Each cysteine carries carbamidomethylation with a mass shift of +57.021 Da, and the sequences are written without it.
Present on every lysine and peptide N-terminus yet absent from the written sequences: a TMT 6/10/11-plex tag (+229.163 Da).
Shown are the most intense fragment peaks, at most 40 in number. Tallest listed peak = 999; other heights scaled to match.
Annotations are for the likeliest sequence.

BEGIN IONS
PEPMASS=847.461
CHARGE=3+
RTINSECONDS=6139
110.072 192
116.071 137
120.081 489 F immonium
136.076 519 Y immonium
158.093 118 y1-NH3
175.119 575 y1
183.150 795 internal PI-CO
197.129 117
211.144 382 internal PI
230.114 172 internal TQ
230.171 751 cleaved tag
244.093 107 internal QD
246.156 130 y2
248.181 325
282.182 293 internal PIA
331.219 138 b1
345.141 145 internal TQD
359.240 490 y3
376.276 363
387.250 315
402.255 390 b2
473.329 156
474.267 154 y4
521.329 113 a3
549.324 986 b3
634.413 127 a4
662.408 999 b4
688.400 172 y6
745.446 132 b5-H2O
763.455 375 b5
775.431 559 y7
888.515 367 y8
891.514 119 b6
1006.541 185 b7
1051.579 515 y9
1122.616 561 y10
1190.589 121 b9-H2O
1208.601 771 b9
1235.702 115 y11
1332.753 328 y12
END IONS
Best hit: TAFITQDSDPIAYLSTLDIAR
Match confidence: highly likely, 90%
Backbone bonds with an ion: 18 of 20
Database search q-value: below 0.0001
Protein: Chaperon-like protein for quinone binding in photosystem II (Synpcc7942_2425, Q31KG4)
Protein positions: 164-184
Measured neutral mass: 2539.361 Da
Order taken from the database: S8-D9, T16-L17

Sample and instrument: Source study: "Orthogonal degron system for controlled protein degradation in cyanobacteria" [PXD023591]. This sample is of Synechococcus elongatus PCC 7942 = FACHB-805 origin. Acetone precipitation, TFE-assisted reduction/alkylation, trypsin/LysC digestion, C18 StageTip cleanup, TMT labelling and pooling; nanoLC C18 125-min gradient on Q Exactive HF-X, top-15 HCD DDA. Recorded for this sample: strain: PCC 7942; method: TMT labelling, nanoLC-MS/MS Q Exactive HF-X, HCD DDA; mixed conditions: uninduced, 2 h induced, 4 h induced degron system (3 replicates each). Digestion was done with trypsin.